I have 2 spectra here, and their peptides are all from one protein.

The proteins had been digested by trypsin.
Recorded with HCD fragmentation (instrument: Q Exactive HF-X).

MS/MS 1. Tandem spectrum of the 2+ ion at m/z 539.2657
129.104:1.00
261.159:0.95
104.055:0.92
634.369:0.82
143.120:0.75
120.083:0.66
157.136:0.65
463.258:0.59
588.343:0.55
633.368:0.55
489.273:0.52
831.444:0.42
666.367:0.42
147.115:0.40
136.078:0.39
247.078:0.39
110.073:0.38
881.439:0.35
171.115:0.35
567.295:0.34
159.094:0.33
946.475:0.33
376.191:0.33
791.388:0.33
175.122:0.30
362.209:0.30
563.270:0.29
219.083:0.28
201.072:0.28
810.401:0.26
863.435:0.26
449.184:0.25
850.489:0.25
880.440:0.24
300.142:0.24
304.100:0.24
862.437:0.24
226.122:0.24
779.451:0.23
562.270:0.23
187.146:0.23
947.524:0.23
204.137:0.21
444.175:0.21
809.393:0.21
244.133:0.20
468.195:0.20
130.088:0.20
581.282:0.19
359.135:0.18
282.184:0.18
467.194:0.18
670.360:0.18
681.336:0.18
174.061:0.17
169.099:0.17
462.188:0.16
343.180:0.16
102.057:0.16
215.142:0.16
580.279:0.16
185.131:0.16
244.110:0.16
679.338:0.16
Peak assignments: 147.115 = y1, 261.159 = y2, 376.191 = y3, 489.273 = y4, 588.343 = y5, 831.444 = y7, 946.475 = y8, 247.078 = b2, 304.100 = b3, 129.104 = y1-H2O, 130.088 = y1-NH3, 244.133 = y2-NH3, 219.083 = a2, 343.180 = GWV internal, 104.055 = immonium M, 159.094 = immonium W
Interpretation: MDGWVLDNK [99%]
Probably co-isolated: MPALVAAYSR (2+, m/z 539.80): 175.122 = y1, 300.142 = b3, 567.295 = y5, 666.367 = y6, 779.451 = y7, 850.489 = y8

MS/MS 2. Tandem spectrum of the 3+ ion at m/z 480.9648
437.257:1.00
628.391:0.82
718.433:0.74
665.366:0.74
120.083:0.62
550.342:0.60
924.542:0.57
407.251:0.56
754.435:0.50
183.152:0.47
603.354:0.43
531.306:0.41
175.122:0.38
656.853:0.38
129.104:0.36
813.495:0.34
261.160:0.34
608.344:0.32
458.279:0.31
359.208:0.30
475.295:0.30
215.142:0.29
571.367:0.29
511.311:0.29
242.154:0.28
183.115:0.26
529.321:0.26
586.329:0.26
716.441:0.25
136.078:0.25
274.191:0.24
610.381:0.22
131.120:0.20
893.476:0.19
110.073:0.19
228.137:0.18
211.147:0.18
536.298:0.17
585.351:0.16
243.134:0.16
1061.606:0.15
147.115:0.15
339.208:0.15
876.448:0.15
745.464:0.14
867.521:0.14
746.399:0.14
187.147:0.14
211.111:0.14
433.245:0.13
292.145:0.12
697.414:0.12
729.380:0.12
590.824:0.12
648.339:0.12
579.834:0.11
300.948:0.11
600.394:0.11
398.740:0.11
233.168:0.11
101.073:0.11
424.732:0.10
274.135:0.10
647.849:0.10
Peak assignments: 147.115 = y1, 261.160 = y2, 475.295 = y4, 603.354 = y5, 716.441 = y6, 813.495 = y7, 407.251 = y7^2, 529.321 = b4, 628.391 = b5, 129.104 = y1-H2O, 586.329 = y5-NH3, 398.740 = y7-NH3^2, 511.311 = b4-H2O, 610.381 = b5-H2O, 600.394 = a5, 339.208 = PLQ internal, 101.073 = immonium Q
Interpretation: KWLTVPLQTLNK [99%]
Probably co-isolated: LNGPHGIGFLYVR (3+, m/z 481.61): 175.122 = y1, 228.137 = b2, 274.191 = y2, 437.257 = y3, 550.342 = y4, 697.414 = y5, 754.435 = y6, 867.521 = y7, 893.476 = b9, 924.542 = y8, 1061.606 = y9

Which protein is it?
ATP-dependent helicase/deoxyribonuclease subunit B (addB, A0A2X0QQK9, Brochothrix thermosphacta).

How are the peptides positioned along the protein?
KWLTVPLQTLNK (471-482), MDGWVLDNK (1031-1039).

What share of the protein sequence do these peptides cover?
2% of the protein: 21 of 1160 residues.